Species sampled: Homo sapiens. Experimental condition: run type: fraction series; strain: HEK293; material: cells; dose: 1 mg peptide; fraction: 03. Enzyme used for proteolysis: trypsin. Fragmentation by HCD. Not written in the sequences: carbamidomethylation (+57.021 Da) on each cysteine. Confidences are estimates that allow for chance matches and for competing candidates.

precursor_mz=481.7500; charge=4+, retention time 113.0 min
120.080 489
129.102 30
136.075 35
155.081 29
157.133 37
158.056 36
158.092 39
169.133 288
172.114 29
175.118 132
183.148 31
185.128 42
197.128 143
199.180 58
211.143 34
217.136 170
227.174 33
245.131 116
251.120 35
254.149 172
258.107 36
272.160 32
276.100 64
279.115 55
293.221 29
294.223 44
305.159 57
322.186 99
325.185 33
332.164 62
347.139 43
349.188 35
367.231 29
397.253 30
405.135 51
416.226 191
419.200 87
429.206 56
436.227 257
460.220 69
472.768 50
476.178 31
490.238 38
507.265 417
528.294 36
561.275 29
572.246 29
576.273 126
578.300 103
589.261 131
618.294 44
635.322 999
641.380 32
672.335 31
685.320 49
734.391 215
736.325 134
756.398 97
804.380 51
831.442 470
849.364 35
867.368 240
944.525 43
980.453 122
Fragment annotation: 175.118 y_1 +R, 322.186 y_2 +F, 436.227 y_3 +N, 507.265 y_4 +A, 578.300 y_5 +A, 635.322 y_6 +G, 734.391 y_7 +V, 831.442 y_8 +P, 416.226 y_8^2+, 944.525 y_9 +L, 472.768 y_9^2+, 185.128 b_2 +LA, 332.164 b_3 +M[Oxidation], 460.220 b_4 +Q, 589.261 b_5 +E, 736.325 b_6 +F, 867.368 b_7 +M, 980.453 b_8 +I, 158.092 y_1-NH3, 305.159 y_2-NH3, 419.200 y_3-NH3, 490.238 y_4-NH3, 561.275 y_5-NH3, 618.294 y_6-NH3, 672.335 b_6-CH4SO, 849.364 b_7-H2O, 157.133 a_2, 169.133 internal PV-CO, 183.148 internal LP-CO, 197.128 internal PV, 199.180 internal IL-CO, 211.143 internal LP, 217.136 internal MI-CO, 227.174 internal IL, 245.131 internal MI, 251.120 internal FM-CO, 254.149 internal PVG, 258.107 internal QE, 276.100 internal M[Oxidation]Q, 279.115 internal FM, 325.185 internal PVGA, 347.139 internal AM[Oxidation]Q, 367.231 internal LPVG, 476.178 internal AM[Oxidation]QE, 120.080 immonium F
Candidate peptides: {"LAM[Oxidation]QEFMILPVGAANFR": "99%"}
PTMs: oxidation on M3
Calculated mass: 1922.9747 Da
Precursor error: -2.0 ppm
Protein match: Alpha-enolase (ENO1, P06733)
Residues: 163-179
Taxon: Homo sapiens
Neutral mass: 1922.971 Da
Residues the ladder does not order: L1-A2